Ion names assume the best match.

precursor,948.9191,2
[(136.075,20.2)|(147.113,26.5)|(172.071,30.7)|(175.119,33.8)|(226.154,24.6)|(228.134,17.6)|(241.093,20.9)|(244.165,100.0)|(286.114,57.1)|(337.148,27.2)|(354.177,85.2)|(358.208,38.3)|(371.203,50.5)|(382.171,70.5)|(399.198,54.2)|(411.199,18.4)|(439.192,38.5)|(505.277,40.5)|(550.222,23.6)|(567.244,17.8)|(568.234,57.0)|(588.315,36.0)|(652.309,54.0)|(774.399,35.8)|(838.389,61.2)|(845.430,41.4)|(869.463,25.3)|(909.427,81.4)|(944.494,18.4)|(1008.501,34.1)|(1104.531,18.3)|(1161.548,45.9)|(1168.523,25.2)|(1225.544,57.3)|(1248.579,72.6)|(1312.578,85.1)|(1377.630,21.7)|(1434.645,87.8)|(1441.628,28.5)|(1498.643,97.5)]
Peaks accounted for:
147.113	y1
244.165	y2
358.208	y3
505.277	y4
652.309	y5
838.389	y6
909.427	y7
1008.501	y8
1168.523	y9
1225.544	y10
1312.578	y11
1441.628	y12
1498.643	y13
172.071	b3
286.114	b4
399.198	b5
226.154	y2-18
588.315	y5-64
845.430	y7-64
944.494	y8-64
1104.531	y9-64
1161.548	y10-64
1248.579	y11-64
1377.630	y12-64
1434.645	y13-64
382.171	b5-17
439.192	b6-17
568.234	b7-17
371.203	a5
228.134	int NL
Shortlist:
1. GGGNLGESGC(cam)VAWM(ox)FNPK | 0.99
Modifications: carbamidomethylation on C10 and oxidation on M14
Chemical formula: C81H121N23O26S2
Monoisotopic mass: 1895.8295 Da
Precursor mass error: -3.1 ppm
Bonds covered: 15 of 17
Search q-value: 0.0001
Order not fixed by the main ion series: none

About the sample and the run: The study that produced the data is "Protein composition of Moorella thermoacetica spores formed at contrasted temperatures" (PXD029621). Sample organism: Moorella thermoacetica ATCC 39073. Sample details: strain: ATCC 39073; material: spores; treatment: sporulation at 55 °C; medium: meat liver agar; extract: total spore protein extract. Digest: trypsin. The instrument was Exactive Plus, and the fragmentation method was HCD.